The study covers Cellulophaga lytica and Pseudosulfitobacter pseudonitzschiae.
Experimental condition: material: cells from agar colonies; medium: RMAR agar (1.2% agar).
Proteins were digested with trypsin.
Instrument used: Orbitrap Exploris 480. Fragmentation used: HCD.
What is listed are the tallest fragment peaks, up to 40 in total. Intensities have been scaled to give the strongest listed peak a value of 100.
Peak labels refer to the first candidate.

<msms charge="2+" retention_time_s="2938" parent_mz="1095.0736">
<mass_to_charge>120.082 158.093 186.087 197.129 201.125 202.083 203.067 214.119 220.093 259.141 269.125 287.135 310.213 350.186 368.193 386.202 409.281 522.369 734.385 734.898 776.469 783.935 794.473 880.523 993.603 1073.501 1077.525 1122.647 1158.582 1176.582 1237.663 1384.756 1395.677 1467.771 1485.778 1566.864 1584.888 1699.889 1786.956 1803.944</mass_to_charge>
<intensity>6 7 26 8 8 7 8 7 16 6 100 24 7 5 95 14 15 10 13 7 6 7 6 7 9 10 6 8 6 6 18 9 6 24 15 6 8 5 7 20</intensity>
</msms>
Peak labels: y2 +NS = 220.093; y12 = 1395.677; y16 = 1803.944; b2 +NA = 186.087; b3 +T = 287.135; b4 +V = 386.202; b8 = 794.473; y2-18 = 202.083; y2-17 = 203.067; b3-18 = 269.125; b4-18 = 368.193; b8-18 = 776.469; a2 = 158.093; a3 = 259.141; int VP = 197.129; int TV = 201.125; int VN = 214.119; int PVL = 310.213; int VPVL = 409.281; int PVLVI = 522.369; immonium F = 120.082
Suggested sequence: NATVPVLVIKDDIEDFTVNS [very likely]
Mods: none | Chemical formula: C97H157N23O34 | Mass error: +2.9 ppm | Explained intensity: 69% | Cleavages seen: 5 of 19 | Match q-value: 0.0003 | Protein: UspA domain-containing protein (Celly_2212, F0RFQ8) | Taxon: Cellulophaga lytica